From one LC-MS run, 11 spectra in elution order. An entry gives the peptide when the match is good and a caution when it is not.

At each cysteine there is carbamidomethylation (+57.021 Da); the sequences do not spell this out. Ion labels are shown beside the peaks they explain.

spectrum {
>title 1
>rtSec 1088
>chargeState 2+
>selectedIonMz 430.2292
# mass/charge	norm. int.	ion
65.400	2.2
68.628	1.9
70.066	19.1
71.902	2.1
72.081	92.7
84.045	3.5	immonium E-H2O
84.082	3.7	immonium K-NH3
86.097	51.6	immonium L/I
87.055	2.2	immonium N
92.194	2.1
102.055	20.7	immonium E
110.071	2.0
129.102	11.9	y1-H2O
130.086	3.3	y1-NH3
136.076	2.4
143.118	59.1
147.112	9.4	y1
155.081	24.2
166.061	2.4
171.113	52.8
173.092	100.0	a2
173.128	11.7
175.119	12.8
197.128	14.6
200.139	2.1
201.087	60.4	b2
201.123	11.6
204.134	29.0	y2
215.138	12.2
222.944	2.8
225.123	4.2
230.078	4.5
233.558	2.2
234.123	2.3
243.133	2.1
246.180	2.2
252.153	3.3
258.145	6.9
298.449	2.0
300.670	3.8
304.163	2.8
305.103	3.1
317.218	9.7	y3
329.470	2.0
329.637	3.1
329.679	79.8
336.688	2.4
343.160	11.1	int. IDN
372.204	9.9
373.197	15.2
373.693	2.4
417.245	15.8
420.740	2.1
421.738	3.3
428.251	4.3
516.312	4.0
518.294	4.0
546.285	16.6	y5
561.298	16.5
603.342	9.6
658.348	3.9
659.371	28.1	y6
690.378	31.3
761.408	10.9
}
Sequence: AEIDNIGK (confidence 0.75)
Neutral mass: 858.444 Da
Likely interfering peptide: VASSVLER, 2+, precursor 430.75. Ions: 171.11 (b2), 175.12 (y1), 258.15 (b3), 304.16 (y2), 417.25 (y3), 516.31 (y4), 603.34 (y5), 690.38 (y6), 761.41 (y7)

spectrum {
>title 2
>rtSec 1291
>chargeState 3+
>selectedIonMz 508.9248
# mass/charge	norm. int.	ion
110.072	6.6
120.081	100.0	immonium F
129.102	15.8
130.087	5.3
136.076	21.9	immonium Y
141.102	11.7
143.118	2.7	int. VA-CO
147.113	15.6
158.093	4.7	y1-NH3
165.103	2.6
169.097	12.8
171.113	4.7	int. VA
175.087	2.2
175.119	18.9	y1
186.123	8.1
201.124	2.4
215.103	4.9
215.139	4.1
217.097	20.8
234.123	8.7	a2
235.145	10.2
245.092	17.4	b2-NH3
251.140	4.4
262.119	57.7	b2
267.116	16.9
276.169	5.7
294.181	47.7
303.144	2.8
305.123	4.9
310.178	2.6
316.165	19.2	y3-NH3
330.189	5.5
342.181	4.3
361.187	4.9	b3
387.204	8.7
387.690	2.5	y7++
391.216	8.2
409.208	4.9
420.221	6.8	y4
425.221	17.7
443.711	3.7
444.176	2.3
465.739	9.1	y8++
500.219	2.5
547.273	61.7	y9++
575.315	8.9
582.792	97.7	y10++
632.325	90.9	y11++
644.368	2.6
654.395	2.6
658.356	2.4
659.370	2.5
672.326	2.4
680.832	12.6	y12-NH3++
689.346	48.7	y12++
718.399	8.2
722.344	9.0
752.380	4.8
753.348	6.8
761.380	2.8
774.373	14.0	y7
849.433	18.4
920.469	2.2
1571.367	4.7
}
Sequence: FNVAYRPQESSAR (confidence 0.98)
Chemical formula: C66H101N21O21; Species: Psylliodes chrysocephalus; Neutral mass: 1523.753 Da

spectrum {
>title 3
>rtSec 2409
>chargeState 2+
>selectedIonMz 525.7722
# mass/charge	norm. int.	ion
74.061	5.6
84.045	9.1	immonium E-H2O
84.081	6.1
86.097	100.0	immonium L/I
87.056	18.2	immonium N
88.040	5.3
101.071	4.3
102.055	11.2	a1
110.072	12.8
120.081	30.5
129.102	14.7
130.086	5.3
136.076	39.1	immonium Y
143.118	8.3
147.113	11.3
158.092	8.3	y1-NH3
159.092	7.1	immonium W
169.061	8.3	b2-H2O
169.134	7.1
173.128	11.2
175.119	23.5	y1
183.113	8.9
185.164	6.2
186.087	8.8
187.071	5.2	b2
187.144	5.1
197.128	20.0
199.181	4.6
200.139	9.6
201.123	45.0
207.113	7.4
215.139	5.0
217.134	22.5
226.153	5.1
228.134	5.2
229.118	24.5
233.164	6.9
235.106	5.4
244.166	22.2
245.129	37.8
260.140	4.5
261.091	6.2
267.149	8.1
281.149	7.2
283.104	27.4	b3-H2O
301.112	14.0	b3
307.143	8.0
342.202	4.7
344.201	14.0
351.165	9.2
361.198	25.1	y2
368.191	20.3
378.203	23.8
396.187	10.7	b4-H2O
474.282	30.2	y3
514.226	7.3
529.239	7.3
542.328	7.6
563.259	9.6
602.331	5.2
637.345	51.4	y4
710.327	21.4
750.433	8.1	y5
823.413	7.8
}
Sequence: EGNIYIWR (confidence 0.95)
Chemical formula: C49H71N13O13; Species: Psylliodes chrysocephalus; Neutral mass: 1049.530 Da

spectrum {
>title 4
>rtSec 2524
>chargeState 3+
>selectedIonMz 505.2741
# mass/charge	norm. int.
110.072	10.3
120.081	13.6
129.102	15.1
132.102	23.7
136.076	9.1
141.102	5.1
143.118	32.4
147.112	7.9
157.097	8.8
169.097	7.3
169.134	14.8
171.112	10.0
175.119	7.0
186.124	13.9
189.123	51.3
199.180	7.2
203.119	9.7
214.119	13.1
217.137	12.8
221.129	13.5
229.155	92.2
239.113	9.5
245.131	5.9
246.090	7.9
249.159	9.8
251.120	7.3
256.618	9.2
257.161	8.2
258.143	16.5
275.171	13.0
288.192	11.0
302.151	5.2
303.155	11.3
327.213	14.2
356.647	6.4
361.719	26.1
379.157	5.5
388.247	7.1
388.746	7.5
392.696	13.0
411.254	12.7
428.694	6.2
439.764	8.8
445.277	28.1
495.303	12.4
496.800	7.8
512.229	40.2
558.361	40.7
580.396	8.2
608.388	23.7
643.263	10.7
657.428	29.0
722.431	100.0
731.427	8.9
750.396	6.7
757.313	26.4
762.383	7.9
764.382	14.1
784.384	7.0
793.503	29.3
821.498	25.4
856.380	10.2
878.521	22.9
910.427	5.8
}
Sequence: no confident match
Neutral mass: 1512.800 Da

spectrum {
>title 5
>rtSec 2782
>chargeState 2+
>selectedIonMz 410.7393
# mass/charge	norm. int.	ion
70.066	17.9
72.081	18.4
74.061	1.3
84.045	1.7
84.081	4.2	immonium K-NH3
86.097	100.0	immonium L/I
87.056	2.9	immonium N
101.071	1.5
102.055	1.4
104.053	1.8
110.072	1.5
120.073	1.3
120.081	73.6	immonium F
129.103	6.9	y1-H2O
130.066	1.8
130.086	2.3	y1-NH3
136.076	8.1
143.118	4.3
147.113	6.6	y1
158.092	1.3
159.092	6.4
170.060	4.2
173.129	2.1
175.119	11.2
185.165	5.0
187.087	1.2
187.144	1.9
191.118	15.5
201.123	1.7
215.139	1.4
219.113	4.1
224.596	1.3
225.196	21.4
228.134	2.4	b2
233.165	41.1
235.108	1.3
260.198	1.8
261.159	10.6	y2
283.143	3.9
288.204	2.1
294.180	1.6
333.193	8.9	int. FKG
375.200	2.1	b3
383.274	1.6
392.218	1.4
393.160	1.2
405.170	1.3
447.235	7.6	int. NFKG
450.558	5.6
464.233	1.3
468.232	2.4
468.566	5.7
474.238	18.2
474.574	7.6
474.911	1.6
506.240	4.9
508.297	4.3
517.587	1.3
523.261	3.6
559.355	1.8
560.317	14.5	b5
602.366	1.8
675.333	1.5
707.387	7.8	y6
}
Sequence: INFKGNK (confidence 0.30)
Neutral mass: 819.464 Da

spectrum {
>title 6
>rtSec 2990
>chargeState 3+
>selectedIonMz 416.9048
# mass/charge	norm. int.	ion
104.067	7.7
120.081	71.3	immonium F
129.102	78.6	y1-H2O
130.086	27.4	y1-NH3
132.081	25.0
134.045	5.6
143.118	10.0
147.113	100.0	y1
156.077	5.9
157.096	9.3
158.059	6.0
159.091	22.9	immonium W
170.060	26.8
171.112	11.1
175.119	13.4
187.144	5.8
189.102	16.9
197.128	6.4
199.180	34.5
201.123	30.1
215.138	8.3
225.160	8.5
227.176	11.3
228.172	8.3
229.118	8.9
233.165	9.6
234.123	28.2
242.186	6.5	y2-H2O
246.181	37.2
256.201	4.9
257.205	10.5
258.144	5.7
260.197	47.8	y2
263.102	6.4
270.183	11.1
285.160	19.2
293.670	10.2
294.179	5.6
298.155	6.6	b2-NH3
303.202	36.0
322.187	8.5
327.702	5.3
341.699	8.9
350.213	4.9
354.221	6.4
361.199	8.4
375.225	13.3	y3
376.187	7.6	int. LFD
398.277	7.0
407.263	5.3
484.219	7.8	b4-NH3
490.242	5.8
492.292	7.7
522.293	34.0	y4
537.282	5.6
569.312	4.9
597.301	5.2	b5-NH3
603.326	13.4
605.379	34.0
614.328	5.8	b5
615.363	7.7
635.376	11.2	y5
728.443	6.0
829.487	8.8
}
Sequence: WKEGLLFDLK (confidence 0.98)
Chemical formula: C61H93N13O15; Species: Psylliodes chrysocephalus; Neutral mass: 1247.693 Da

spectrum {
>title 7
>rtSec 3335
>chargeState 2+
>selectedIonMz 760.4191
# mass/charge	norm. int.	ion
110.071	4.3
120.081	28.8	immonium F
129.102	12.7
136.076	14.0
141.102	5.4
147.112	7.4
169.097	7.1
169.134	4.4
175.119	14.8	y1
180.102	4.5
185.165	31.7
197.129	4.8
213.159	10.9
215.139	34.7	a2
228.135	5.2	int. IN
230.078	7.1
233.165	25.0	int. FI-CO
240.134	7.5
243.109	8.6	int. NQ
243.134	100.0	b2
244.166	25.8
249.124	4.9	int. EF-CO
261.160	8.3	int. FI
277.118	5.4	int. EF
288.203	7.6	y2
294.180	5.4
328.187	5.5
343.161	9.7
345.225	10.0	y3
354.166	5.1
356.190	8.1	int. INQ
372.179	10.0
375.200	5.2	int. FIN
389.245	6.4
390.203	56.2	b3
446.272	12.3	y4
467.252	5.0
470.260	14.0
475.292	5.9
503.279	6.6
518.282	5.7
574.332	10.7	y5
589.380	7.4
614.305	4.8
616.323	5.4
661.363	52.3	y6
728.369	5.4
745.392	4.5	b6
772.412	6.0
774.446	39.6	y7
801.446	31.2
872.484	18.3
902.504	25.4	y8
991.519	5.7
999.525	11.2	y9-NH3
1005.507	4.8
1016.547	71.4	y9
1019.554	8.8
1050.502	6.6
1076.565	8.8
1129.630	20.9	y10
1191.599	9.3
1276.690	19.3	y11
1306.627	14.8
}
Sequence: IEFINQLSQTGLR with an M+1 precursor (confidence 0.90)
Chemical formula: C67H111N19O21; Neutral mass: 1518.824 Da (M+1 peak)

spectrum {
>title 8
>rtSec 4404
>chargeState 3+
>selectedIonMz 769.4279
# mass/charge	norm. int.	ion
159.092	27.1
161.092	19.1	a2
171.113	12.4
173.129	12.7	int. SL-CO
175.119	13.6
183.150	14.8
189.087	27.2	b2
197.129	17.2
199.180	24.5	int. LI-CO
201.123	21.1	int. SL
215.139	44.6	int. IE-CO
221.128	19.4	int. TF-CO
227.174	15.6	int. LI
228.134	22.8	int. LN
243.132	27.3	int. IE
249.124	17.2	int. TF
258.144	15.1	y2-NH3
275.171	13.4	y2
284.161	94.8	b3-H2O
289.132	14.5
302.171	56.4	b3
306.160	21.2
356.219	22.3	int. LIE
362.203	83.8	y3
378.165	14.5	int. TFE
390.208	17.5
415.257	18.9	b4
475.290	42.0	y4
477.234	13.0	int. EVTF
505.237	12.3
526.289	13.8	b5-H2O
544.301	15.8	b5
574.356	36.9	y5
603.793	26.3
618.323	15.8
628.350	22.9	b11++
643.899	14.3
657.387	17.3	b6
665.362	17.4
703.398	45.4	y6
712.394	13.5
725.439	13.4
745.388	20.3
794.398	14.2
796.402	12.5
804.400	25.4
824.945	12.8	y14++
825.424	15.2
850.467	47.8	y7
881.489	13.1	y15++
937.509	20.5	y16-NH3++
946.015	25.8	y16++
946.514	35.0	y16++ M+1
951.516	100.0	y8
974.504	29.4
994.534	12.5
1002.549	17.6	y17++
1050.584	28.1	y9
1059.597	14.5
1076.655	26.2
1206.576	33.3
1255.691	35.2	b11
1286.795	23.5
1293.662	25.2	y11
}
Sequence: TSLIELLNKNEVTFEVISQK with an M+1 precursor (confidence 0.90)
Chemical formula: C103H173N25O34; Neutral mass: 2305.262 Da (M+1 peak)

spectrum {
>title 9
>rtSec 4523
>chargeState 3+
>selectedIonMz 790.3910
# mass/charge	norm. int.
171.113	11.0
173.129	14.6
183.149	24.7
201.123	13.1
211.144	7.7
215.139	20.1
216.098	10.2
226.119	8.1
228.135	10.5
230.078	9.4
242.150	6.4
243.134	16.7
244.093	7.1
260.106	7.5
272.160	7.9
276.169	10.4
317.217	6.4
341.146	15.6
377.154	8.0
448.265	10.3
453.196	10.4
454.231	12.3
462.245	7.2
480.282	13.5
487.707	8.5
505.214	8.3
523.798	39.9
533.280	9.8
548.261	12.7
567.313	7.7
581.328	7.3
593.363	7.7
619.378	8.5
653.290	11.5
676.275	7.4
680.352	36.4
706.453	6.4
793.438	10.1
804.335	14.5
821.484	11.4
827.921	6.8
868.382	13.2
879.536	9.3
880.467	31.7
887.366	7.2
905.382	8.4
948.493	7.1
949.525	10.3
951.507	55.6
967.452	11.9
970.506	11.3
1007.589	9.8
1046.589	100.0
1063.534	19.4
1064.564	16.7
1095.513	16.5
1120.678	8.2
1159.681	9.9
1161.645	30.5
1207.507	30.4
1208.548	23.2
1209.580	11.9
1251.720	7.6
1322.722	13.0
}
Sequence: none found
Neutral mass: 2368.151 Da
Some peaks fit a peptide that may have been co-isolated: FKDFDSQVQLLPQDILYGIK, 3+, precursor 789.76. Ions: 276.17 (b2), 317.22 (y3), 480.28 (y4), 593.36 (y5), 653.29 (b5), 706.45 (y6), 868.38 (b7), 967.45 (b8), 1046.59 (y9), 1095.51 (b9)

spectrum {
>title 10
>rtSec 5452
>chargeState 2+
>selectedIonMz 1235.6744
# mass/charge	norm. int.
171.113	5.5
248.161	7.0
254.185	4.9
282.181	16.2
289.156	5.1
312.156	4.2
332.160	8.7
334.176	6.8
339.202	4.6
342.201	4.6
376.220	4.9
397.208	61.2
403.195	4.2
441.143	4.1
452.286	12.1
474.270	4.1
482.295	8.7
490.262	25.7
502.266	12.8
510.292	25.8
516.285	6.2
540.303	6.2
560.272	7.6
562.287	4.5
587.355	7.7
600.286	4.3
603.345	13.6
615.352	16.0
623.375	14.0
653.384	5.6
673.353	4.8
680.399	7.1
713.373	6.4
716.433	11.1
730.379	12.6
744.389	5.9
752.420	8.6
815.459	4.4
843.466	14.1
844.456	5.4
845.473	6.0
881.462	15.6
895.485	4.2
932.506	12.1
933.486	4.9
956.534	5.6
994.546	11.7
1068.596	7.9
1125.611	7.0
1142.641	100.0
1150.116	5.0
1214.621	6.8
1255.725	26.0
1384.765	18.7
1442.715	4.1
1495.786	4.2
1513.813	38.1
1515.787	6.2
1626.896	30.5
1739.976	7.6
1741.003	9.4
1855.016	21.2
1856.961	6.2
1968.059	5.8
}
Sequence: no reliable match
Neutral mass: 2469.334 Da

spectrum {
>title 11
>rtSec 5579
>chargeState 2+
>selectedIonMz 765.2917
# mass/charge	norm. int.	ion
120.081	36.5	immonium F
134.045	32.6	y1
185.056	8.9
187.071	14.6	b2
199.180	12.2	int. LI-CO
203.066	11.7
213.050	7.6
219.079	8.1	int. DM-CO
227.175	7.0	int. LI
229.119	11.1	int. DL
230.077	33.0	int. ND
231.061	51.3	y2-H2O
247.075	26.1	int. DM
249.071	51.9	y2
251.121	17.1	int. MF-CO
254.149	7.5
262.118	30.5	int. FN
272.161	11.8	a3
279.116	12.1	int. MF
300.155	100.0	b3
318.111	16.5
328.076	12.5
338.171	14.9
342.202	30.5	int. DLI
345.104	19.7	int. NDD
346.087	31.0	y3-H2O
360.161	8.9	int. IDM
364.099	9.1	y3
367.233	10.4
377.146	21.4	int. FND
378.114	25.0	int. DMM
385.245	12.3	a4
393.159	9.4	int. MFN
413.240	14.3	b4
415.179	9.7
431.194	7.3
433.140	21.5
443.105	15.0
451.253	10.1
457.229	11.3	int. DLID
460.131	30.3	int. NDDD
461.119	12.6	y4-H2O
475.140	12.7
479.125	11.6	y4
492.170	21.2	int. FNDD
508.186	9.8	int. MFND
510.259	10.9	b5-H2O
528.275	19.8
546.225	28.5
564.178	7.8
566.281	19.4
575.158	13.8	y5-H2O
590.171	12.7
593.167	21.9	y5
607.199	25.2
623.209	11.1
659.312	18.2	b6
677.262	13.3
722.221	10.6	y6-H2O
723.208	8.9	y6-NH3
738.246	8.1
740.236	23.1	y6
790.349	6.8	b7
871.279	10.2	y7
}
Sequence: ADLIDMMFNDDDD (confidence 0.99)
Chemical formula: C62H92N14O27S2; Species: Psylliodes chrysocephalus; Neutral mass: 1528.569 Da

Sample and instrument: Sample organism: Psylliodes chrysocephalus. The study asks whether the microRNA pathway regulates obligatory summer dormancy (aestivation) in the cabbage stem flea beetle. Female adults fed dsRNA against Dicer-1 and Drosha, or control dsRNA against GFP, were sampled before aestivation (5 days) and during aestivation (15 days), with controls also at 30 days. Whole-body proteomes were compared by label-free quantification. Recorded for this sample: material: whole body, adult females (pool of 4). Enzyme: trypsin. Instrument: Q Exactive; fragmentation: HCD.